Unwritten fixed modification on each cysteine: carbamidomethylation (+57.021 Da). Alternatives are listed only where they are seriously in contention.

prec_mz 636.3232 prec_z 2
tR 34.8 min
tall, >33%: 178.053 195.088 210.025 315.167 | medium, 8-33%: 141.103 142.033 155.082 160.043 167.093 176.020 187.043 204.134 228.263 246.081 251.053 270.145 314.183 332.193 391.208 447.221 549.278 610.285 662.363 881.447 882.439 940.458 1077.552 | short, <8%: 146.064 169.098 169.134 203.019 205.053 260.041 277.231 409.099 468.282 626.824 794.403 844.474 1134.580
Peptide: none found
Precursor neutral mass: 1270.632 Da

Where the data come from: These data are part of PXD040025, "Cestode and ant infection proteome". This one is from Temnothorax nylanderi. Proteolytic enzyme: trypsin. Which instrument and fragmentation? Q Exactive HF and HCD.